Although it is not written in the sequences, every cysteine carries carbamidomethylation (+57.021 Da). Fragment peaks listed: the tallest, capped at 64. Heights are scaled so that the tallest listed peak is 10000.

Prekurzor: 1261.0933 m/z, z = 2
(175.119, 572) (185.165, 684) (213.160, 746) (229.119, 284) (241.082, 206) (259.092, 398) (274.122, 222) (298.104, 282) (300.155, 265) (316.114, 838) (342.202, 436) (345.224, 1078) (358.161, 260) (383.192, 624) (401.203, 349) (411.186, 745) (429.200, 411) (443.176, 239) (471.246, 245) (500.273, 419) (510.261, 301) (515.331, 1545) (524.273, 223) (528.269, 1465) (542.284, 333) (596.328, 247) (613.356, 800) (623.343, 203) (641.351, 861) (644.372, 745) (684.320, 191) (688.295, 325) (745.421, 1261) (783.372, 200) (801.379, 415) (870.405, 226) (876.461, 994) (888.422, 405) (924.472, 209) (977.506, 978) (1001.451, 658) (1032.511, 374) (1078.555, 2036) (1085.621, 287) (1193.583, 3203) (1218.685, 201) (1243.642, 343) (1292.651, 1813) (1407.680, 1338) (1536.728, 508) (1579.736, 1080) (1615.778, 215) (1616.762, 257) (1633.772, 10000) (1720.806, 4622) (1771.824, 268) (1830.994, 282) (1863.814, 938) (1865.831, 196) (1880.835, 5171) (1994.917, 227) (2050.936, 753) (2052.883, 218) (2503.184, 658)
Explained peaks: y1 +R (175.12), y3 +GL (345.22), y5 +GL (515.33), y6 +E (644.37), y7 +T (745.42), y8 +M (876.46), y9 +T (977.51), y10 +T (1078.56), y11 +D (1193.58), y12 +V (1292.65), y13 +D (1407.68), y14 +E (1536.73), y15 +P (1633.77), y16 +S (1720.81), y17 +C (1880.84), y19 +GI (2050.94), b2 +LV (213.16), b3 +E (342.20), b4 +E (471.25), b5 +G (528.27), b6 +I (641.35), b7 +C (801.38), b8 +S (888.42), y17-NH3 (1863.81), b5-H2O (510.26), b6-H2O (623.34), b7-H2O (783.37), b8-H2O (870.41), a2 (185.17), a5 (500.27), a6 (613.36), int(VE) (229.12), int(EE-H2O) (241.08), int(EE) (259.09), int(IC) (274.12), int(EEG-H2O) (298.10), int(EGI) (300.16), int(EEG) (316.11), int(VEE) (358.16), int(TEGL) (401.20), int(EEGI) (429.20)
Likeliest peptide: LVEEGICSPEDVDTTMTEGLGLR
Chance of being right: 99%
Could also be: nothing close
Molecular formula: C104H173N27O41S2 | Calculated mass: 2520.1724 Da | Mass error: -0.1 ppm | Share of listed intensity explained: 85% | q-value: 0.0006

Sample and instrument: The sample comes from Nematostella vectensis. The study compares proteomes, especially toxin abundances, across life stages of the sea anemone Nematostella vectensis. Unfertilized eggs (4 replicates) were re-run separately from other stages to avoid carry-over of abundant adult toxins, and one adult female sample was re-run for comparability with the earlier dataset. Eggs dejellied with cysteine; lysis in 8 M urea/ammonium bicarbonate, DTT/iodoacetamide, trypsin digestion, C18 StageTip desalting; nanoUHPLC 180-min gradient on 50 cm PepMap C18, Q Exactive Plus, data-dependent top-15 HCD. Proteolytic enzyme: trypsin. The software merged each recognised isotope cluster into one peak at charge 1.